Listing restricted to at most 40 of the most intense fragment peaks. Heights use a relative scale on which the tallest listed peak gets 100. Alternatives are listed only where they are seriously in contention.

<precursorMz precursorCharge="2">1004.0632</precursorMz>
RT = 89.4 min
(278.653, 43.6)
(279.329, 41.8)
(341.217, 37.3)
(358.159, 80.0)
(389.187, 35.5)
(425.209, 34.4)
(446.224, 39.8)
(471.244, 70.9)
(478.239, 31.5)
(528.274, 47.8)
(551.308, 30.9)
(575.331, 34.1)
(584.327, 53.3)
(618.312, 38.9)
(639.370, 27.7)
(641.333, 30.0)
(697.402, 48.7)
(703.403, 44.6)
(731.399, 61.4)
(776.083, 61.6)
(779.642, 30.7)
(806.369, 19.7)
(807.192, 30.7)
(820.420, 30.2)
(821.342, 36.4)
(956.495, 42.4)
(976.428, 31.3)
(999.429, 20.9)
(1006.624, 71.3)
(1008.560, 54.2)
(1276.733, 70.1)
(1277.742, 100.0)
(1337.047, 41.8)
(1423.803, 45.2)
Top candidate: LDEIIFPQISSFLMLIK
Conf.: 0.90
PTMs: none; Elemental formula: C96H155N19O25S; Precursor mass error: -2.2 ppm; Intensity explained: 37%; Precursor neutral mass: 2006.112 Da; Stretches of unproven order: L1-E3, P7-Q8, I9-K17
Peaks accounted for: 358.16 b3, 471.24 b4, 584.33 b5, 703.40 y12-H2O^2+, 731.40 b6, 956.50 b8, 1276.73 y11, 1277.74 y11 13C, 1423.80 y12

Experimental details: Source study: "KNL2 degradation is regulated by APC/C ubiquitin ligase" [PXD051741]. The sample was obtained from Arabidopsis thaliana. The sample: extract: IgG bead affinity purification, in-gel tryptic digest. The proteins underwent trypsin digestion. Tandem mass spectra were obtained on maXis.